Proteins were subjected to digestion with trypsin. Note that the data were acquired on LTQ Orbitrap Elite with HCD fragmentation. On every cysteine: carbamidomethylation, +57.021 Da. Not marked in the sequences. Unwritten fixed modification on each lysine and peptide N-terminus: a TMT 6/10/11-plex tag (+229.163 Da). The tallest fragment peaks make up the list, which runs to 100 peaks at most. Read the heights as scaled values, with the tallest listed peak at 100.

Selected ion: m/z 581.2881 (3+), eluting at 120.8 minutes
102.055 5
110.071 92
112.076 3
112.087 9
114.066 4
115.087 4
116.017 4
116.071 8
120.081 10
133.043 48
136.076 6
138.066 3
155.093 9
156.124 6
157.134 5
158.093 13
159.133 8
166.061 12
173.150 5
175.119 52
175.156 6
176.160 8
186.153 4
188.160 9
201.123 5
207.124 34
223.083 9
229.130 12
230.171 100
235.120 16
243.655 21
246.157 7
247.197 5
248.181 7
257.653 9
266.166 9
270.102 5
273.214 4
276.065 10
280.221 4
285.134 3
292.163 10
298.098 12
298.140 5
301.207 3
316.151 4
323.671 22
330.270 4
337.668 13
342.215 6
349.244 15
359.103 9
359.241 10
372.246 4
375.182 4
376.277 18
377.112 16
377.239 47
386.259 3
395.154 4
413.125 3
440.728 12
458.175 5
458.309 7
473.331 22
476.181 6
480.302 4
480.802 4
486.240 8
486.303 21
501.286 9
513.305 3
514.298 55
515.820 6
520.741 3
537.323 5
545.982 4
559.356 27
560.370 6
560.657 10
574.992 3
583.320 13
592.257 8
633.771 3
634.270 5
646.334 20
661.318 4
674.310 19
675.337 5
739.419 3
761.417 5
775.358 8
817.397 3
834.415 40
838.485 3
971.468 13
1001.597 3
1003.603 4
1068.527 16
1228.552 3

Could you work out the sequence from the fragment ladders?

A neutral mass of 1740.842 Da follows from the precursor at m/z 581.2881 with charge 3+.

Here is the y series, read from the C-terminus and starting from water plus a proton (19.018):
y1 175.119: +156.101 = R
y2 246.157: +71.038 = A
y3 359.241: +113.084 = L/I
y4 458.309: +99.068 = V
y5 559.356: +101.047 = T
y7 834.415: +275.059 = a gap that could be C(+57.02) + D
y8 971.468: +137.053 = H
y9 1068.527: +97.059 = P
y10 1228.552: +160.025 = C(+57.02)
Remainder from the last y ion to MH+: 513.30 = a gap that could be F + H, after taking off the terminal +229.16

Series: b; read from: N-terminus; start: a proton (1.007):
b1 377.239: +376.232 = F with the terminal +229.16
b2 514.298: +137.059 = H

These singly charged ions give only part of the sequence: FHCPH<275.059>TVLAR. I and L are not distinguished.

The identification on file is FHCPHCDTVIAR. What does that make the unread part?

275.059 = C[+57.0215]D (calculated 275.058)
Peptide mass: 1740.839 Da (calculated).

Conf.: confident
Explained peaks: 110.071 -> H immonium, 112.087 -> R-NH3 immonium, 120.081 -> F immonium, 133.043 -> C(cam) immonium, 158.093 -> y(1)-NH3, 175.119 -> y(1), 201.123 -> int TV, 207.124 -> int PH-CO, 229.130 -> y(2)-NH3, 230.171 -> intact tag, 235.120 -> int PH, 246.157 -> y(2), 257.653 -> b(2)^2, 270.102 -> int HC-CO, 276.065 -> int CD, 298.098 -> int HC, 298.140 -> int DTV-H2O, 316.151 -> int DTV, 337.668 -> b(3)^2, 342.215 -> y(3)-NH3, 349.244 -> a(1), 359.103 -> int CDT-H2O, 359.241 -> y(3), 377.112 -> int CDT, 377.239 -> b(1), 413.125 -> int HCD, 458.309 -> y(4), 476.181 -> int CDTV, 486.240 -> y(8)^2, 486.303 -> a(2), 514.298 -> b(2), 559.356 -> y(5), 592.257 -> b(7)^2, 633.771 -> b(8)-H2O^2, 634.270 -> b(8)-H2O^2 isotope, 646.334 -> a(3), 674.310 -> y(11)-H2O^2, 834.415 -> y(7), 971.468 -> y(8), 1068.527 -> y(9), 1228.552 -> y(10)